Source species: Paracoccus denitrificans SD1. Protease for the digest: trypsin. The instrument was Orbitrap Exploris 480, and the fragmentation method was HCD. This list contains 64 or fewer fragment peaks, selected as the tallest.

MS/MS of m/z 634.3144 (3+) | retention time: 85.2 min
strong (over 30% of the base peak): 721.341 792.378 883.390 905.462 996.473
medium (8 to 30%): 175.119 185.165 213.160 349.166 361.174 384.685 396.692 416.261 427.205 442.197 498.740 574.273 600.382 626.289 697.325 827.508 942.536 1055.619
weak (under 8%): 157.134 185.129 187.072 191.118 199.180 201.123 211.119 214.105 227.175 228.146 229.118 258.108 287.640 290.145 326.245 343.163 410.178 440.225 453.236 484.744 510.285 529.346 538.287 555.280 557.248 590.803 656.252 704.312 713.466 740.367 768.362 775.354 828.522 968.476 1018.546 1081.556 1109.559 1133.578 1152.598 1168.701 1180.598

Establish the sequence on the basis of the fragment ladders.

The precursor appears at m/z 634.3144 with charge 3+; its neutral mass is 1899.921 Da.

y ions in order from the C-terminus, measured from water plus a proton (19.018):
y1 175.119: +156.101 = R
y2 290.145: +115.026 = D
y3 427.205: +137.060 = H
y4 574.273: +147.068 = F
y5 721.341: +147.068 = F
y6 792.378: +71.037 = A
y7 905.462: +113.084 = L/I
y8 1018.546: +113.084 = L/I
y9 1133.578: +115.032 = D
How far from the last y ion to MH+? 767.35 = an unassigned stretch

The b series goes from the N-terminus, and its starting value is a proton (1.007):
b2 228.146: +227.139 = a gap that could be A + R, or L/I + N, or Q + V
b4 440.225: +212.079 = a gap that could be D + P
b ion 626.289: +186.064 = a gap that could be W, or A + D, or E + G
b ion 697.325: +71.036 = A
b ion 768.362: +71.037 = A
b ion 883.390: +115.028 = D
b ion 996.473: +113.083 = L/I
b ion 1109.559: +113.086 = L/I
b ion 1180.598: +71.039 = A

Together the steps give (227.139 Da)(212.079 Da)(186.064 Da)AADLLAFFHDR, with each open stretch written as its mass. L stands for leucine or isoleucine, which have the same mass.

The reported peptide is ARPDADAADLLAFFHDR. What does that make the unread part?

- AR: calculated 227.138, observed 227.139
- PD: calculated 212.080, observed 212.079
- AD: calculated 186.064, observed 186.064
The whole peptide comes to 1899.923 Da, against 1899.921 measured.

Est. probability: 0.99
Peaks accounted for: {"b9+": 883.390, "y6+": 792.378, "b10+": 996.473, "y5+": 721.341, "y7+": 905.462, "y4+": 574.273, "b9++": 442.197, "b7+": 697.325, "y1+": 175.119, "b6+": 626.289, "y3+": 427.205, "y6++": 396.692, "y5++": 361.174, "b10++": 498.740, "b7++": 349.166, "b8++": 384.685, "b11+": 1109.559, "b8+": 768.362, "b12+": 1180.598, "y2+": 290.145, "b2+": 228.146, "y9+": 1133.578, "b4+": 440.225, "y4++": 287.640, "y8+": 1018.546, "y7++": 453.236, "b2-NH3+": 211.119, "y6-NH3+": 775.354, "b11++": 555.280, "y3++": 214.105, "internal-DL-CO": 201.123, "internal-LL": 227.175, "internal-DL": 229.118, "internal-LL-CO": 199.180, "internal-ADA": 258.108, "internal-LA-CO": 157.134, "internal-DA": 187.072, "y3-NH3+": 410.178, "y4-NH3+": 557.248, "internal-LA": 185.129, "b12++": 590.803, "y5-NH3+": 704.312, "a10+": 968.476, "a11+": 1081.556, "a8+": 740.367, "a12+": 1152.598}